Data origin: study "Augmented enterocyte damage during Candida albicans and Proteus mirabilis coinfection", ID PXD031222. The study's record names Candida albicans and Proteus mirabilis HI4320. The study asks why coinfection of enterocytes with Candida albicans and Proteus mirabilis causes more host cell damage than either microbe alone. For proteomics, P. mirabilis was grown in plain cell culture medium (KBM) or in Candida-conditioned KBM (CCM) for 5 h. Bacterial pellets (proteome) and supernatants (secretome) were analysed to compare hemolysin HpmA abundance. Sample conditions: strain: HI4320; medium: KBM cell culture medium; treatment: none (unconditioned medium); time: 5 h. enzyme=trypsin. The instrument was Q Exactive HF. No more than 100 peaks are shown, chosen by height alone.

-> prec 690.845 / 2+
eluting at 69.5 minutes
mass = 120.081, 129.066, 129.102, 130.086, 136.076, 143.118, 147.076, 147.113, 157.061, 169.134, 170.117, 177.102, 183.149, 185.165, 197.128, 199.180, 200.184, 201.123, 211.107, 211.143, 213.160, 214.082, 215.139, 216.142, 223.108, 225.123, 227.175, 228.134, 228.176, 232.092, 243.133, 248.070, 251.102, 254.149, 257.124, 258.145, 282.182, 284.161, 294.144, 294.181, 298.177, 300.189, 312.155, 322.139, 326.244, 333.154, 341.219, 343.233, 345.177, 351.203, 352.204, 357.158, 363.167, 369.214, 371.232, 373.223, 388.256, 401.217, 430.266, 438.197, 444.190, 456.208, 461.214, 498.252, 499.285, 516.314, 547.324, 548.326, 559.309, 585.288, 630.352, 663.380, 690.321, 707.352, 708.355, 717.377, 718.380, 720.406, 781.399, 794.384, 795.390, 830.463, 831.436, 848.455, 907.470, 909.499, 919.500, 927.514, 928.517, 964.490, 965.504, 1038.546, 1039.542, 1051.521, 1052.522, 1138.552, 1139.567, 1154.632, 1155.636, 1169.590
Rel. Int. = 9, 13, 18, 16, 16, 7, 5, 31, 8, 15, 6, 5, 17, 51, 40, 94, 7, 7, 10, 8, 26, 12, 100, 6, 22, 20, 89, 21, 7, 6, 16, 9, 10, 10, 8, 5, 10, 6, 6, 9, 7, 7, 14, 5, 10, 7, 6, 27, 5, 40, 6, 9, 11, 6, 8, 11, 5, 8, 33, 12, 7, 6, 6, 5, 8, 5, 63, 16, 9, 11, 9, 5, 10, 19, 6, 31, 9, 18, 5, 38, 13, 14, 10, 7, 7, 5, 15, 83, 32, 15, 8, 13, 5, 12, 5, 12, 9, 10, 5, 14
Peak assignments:
y1+ +K	147.113
y2+ +F	294.181
y3+ +G	351.203
y5+ +PV	547.324
y6+ +C[Carbamidomethyl]	707.352
y7+ +S	794.384
y8+ +L	907.470
y9+ +G	964.490
y10+ +S	1051.521
y11+ +S	1138.552
b2+ +EL	243.133
y1-H2O+	129.102
y1-NH3+	130.086
b2-H2O+	225.123
b3-H2O+	312.155
b5-H2O+	456.208
a2+	215.139
int(SSG-H2O)	214.082
int(SSG)	232.092
int(PVG)	254.149
int(SGL)	258.145
int(LSSG)	345.177
int(C[Carbamidomethyl]PV)	357.158
int(PVGF)	401.217
int(SC[Carbamidomethyl]PV)	444.190
immonium F	120.081
a2+ isotope	216.142
y3+ isotope	352.204
y5+ isotope	548.326
y6+ isotope	708.355
y7+ isotope	795.390
y10+ isotope	1052.522
Putative IDs:
#1 ELSSGLSC[Carbamidomethyl]PVGFK (very strong, 99%)
Modifications: carbamidomethylation on C8 | Calculated monoisotopic mass: 1379.6755 Da | Share of listed intensity explained: 35% | Bond coverage: 10 of 12 | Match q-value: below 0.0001 | Protein: Phospho-2-dehydro-3-deoxyheptonate aldolase (aroG, B4ESS9)
Likely co-fragmented peptide: IIVQPISAESPVK, 2+, precursor 690.91. Ions: b2+ 227.175, b3+ 326.244, y3+ 343.233, y4+ 430.266, y5+ 559.309, y7+ 717.377, y8+ 830.463, y9+ 927.514, y11+ 1154.632